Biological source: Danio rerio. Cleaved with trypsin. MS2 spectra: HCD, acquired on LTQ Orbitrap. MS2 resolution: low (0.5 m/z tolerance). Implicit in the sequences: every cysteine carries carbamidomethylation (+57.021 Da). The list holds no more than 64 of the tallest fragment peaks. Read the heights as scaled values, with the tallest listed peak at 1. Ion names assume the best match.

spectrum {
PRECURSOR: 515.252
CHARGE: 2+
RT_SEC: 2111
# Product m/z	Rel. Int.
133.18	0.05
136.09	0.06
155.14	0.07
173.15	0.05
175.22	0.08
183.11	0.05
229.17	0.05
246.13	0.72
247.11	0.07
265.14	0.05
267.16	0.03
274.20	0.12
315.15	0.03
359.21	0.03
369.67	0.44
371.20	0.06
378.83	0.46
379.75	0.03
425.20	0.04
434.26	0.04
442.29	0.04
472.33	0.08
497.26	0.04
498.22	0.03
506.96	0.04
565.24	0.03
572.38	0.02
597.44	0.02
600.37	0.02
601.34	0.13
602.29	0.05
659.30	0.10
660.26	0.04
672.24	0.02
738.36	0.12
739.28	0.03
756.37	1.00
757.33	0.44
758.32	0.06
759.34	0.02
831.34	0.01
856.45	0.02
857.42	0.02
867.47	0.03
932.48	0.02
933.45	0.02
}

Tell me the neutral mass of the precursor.
A neutral mass of 1028.489 Da follows from (m/z − 1.00728) × 2.

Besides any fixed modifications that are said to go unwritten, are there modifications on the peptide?
Modifications to report: none.

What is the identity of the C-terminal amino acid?
Arginine, symbol R.

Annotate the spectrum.
a1: 133.18
y1: 175.22
a2: 246.13
y2 or b2: 274.20
y7^2: 378.83
y4-NH3: 425.20
y4: 442.29
y6 or b6: 659.30
b7-H2O: 738.36
y7: 756.37
y7 isotope: 757.33

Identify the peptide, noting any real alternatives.
CLPGCAPVR 99%

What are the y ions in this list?
y1, y4 and y7.

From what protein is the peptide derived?
Vitellogenin 2 (vtg2, Q1MTC4), residues 1576 to 1584.

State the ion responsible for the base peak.
The ion y7 gives the peak at m/z 756.37; it corresponds to the last 7 residues (PGCAPVR), charge 1+.

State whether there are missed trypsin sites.
None present.